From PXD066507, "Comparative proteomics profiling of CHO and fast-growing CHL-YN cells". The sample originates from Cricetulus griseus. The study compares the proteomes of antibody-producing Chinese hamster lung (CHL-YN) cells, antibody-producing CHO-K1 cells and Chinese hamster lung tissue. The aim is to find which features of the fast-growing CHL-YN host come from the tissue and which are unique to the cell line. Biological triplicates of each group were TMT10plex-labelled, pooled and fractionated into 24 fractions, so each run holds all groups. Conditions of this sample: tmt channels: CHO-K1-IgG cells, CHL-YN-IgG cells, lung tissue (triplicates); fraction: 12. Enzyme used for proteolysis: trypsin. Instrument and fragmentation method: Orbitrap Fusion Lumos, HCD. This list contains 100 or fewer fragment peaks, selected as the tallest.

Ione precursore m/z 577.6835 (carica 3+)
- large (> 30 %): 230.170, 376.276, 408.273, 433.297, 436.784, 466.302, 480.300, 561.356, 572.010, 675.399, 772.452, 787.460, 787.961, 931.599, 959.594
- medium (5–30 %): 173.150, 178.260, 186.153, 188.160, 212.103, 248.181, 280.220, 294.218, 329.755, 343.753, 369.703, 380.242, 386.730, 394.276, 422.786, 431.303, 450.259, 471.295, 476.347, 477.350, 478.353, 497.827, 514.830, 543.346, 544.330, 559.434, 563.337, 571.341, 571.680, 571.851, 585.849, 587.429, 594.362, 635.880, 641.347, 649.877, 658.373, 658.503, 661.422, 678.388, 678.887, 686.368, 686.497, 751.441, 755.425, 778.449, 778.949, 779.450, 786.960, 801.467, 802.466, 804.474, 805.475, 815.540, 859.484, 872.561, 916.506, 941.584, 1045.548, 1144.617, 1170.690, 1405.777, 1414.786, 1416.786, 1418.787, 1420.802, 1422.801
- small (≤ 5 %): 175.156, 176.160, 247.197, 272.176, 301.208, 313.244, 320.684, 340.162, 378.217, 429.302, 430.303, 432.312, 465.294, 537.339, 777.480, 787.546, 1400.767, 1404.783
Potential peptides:
#1 (+229.16)-K(+229.16)VEGSPNQGK(+229.16) - very high, 99%
Theoretical neutral mass: 1730.0295 Da; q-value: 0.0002; Residues the ladder does not order: none
Peak assignments: int PN 212.103, tag ion 230.170, b1(2+) 294.218, int PNQ 340.162, b2(2+) 343.753, y1 376.276, y5-NH3(2+) 378.217, y5(2+) 386.730, b3(2+) 408.273, y2 433.297, b4(2+) 436.784, b5-H2O(2+) 471.295, b5(2+) 480.300, y3-H2O 543.346, y3-NH3 544.330, a1 559.434, y3 561.356, precursor-H2O(3+) 571.680, precursor-NH3(3+) 572.010, b7(2+) 585.849, b1 587.429, b8(2+) 649.877, y4-NH3 658.373, a2 658.503, y4 675.399, b9(2+) 678.388, b9(2+) isotope 678.887, b2 686.497, y5-NH3 755.425, y5 772.452, a3 787.546, b3 815.540, y6 859.484, b4 872.561, y7 916.506, a5 931.599, b5-H2O 941.584, b5 959.594, y8 1045.548, y9 1144.617, b7 1170.690